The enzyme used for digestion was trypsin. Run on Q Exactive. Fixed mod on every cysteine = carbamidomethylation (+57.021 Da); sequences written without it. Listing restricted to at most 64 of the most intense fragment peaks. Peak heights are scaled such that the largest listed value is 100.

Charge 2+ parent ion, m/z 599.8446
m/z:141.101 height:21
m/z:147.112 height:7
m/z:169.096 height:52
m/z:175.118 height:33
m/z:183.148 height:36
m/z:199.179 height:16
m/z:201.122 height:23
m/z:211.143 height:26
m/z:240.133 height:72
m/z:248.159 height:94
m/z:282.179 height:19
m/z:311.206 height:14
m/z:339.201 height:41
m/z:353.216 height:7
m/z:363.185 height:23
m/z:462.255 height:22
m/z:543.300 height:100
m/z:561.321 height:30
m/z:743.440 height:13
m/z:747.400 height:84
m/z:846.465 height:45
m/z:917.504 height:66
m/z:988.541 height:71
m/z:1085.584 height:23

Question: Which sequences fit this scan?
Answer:
* LPAAVWVVDTK (99%)

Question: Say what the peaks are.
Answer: y10++ at 543.300 | y2 at 248.159 | y6 at 747.400 | int(PAA) at 240.133 | y9 at 988.541 | y8 at 917.504 | int(PA) at 169.096 | y7 at 846.465 | int(PAAV) at 339.201 | a2 at 183.148 | y5 at 561.321 | b2 at 211.143 | y3 at 363.185 | y10 at 1085.584 | y4 at 462.255 | int(PA-CO) at 141.101 | b3 at 282.179 | y1 at 147.112 | b4 at 353.216

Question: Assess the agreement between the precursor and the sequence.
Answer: Referenced to the computed m/z of 599.8452, the error is -0.9 ppm.

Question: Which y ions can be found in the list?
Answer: y1, y2, y3, y4, y5, y6, y7, y8, y9 and y10.